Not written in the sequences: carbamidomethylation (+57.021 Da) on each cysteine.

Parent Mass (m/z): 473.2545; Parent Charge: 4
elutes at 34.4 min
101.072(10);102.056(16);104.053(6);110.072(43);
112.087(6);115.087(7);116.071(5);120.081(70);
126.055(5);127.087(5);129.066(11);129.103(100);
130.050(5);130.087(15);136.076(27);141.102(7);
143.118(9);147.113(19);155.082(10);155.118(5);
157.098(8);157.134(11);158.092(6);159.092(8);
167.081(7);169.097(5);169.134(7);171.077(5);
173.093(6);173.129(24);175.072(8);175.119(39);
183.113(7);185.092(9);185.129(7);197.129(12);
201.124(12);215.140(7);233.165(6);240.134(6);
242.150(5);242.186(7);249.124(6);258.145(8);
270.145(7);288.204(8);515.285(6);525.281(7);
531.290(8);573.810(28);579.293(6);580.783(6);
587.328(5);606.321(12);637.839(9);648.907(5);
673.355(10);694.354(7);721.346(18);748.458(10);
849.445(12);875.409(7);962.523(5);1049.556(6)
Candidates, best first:
#1 SGLSSLAGAPSLKDSESKR 0.98
Modifications: none
Precursor mass error: +1.8 ppm
Explained intensity: 24%
Organism: Homo sapiens
Marked peaks:
y1: 175.119
y5: 606.321
y6: 721.346
y7: 849.445
y8: 962.523
y9: 1049.556
y9++: 525.281
y10++: 573.810
y12++: 637.839
b3: 258.145
b8: 673.355
y1-NH3: 158.092
b3-H2O: 240.134
int. LAG: 242.150
imm. E: 102.056
imm. R-NH3: 112.087

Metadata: Origin (species): Homo sapiens. Sample conditions: material: peripheral blood mononuclear cells; treatment: untreated control; extract: nuclear proteins; method: Q Exactive LC-MS/MS. Protease for the digest: trypsin. Fragmentation technique: HCD.